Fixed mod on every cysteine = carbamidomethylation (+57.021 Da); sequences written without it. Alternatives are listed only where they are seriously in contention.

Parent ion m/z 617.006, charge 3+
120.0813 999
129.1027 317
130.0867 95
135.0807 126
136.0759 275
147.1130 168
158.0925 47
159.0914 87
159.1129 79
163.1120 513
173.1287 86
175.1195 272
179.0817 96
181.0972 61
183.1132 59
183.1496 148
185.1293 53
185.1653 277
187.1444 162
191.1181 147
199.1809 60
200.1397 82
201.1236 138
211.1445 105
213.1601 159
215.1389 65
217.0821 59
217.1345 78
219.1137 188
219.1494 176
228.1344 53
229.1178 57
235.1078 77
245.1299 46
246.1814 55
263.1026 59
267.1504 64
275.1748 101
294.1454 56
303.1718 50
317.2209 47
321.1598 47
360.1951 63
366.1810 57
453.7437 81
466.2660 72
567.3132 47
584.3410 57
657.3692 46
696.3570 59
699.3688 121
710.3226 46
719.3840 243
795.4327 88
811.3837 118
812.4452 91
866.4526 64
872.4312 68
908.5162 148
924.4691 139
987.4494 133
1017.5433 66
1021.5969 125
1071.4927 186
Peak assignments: 147.1130 -> y1 +K | 246.1814 -> y2 +V | 466.2660 -> y4 +GY | 696.3570 -> y6 +TE | 811.3837 -> y7 +D | 924.4691 -> y8 +L | 229.1178 -> b2 +DL | 699.3688 -> b6 | 812.4452 -> b7 +L | 129.1027 -> y1-H2O | 130.0867 -> y1-NH3 | 567.3132 -> b5-H2O | 795.4327 -> b7-NH3 | 908.5162 -> b8-NH3 | 1021.5969 -> b9-NH3 | 201.1236 -> a2 | 136.0759 -> Y immonium
Peptide matches:
  DLKLDNLLLDTEGYVK	confident
Mods: none
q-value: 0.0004
Order taken from the database: D1-L2, K3-N6, T11-E12, G13-Y14

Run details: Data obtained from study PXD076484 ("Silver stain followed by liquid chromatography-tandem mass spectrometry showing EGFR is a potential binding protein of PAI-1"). Sampled organism(s): Homo sapiens. The sample: strain: Panc-1; material: pancreatic ductal adenocarcinoma cells; treatment: pull-down with bait Flag-PAI-1; extract: anti-Flag immunoprecipitate. The enzyme used for digestion was trypsin. For these measurements the instrument was Q Exactive Plus and fragmentation was done by HCD.